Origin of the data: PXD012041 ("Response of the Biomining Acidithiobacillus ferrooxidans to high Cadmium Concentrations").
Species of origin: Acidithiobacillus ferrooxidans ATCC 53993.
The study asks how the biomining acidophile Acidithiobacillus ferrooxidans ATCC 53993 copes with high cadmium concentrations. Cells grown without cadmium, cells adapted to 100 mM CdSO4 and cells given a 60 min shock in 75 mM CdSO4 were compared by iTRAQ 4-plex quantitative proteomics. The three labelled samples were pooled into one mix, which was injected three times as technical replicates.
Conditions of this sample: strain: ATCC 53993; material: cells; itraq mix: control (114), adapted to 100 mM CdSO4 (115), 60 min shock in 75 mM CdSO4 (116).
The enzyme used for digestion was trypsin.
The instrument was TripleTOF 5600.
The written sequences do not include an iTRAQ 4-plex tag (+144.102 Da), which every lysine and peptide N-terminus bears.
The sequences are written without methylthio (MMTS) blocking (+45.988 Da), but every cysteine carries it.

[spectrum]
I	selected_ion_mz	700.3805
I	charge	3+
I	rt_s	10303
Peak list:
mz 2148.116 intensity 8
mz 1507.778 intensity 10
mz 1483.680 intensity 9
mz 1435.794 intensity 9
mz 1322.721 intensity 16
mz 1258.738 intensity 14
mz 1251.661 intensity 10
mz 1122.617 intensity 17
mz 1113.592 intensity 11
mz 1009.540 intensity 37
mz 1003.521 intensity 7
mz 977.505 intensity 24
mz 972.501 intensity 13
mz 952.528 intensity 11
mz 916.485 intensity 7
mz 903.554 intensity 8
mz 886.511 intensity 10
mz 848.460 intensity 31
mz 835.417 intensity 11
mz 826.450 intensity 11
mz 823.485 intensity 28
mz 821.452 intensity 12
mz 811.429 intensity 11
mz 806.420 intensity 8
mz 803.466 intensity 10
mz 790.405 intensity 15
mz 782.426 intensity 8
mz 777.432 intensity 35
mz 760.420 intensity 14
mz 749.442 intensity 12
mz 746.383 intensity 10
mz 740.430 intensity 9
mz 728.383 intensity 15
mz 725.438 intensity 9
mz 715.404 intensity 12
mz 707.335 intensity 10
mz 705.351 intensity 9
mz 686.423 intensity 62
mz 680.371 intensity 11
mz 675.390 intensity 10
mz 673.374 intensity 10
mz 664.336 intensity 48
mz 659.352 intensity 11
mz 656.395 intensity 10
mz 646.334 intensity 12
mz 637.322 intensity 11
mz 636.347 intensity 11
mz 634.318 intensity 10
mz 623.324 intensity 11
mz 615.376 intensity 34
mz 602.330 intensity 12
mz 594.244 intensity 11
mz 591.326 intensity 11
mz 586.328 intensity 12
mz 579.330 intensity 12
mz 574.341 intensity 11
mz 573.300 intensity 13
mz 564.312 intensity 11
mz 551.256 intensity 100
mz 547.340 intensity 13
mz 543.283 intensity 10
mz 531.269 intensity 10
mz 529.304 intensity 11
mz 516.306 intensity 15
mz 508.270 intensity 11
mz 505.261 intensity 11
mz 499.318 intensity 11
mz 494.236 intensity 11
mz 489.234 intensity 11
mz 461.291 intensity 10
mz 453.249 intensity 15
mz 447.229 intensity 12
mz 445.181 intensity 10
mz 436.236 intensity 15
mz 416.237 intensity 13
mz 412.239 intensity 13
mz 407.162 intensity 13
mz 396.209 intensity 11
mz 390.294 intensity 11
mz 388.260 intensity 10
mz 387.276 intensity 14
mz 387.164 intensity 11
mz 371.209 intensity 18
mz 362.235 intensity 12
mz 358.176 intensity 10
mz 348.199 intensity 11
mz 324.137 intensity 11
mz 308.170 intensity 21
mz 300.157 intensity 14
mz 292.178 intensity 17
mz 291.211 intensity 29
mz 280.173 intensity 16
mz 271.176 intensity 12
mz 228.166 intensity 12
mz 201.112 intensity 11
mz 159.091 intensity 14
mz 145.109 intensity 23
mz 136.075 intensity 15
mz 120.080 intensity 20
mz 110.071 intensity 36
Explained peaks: 387.276 = y3 +VLR | 516.306 = y4 +E | 615.376 = y5 +V | 686.423 = y6 +A | 823.485 = y7 +H | 412.239 = y7^2 | 952.528 = y8 +E | 1009.540 = y9 +G | 1122.617 = y10 +L | 1251.661 = y11 +E | 1322.721 = y12 +A | 1435.794 = y13 +L | 308.170 = b1 +Y | 436.236 = b2 +Q | 551.256 = b3 +D | 664.336 = b4 +I | 777.432 = b5 +L | 848.460 = b6 +A | 977.505 = b7 +E | 271.176 = y2-17 | 646.334 = b4-18 | 280.173 = a1 | 636.347 = a4 | 300.157 = internal ELG | 110.071 = immonium H | 136.075 = immonium Y | 145.109 = whole tag
Putative IDs:
1. YQDILAELGEHAVEVLR | near certain
Modified residues: only the fixed ones
Molecular formula: C91[13C]3H151N24[15N]O29
Monoisotopic mass: 2098.1181 Da
Error: +0.8 ppm
Intensity explained: 45%
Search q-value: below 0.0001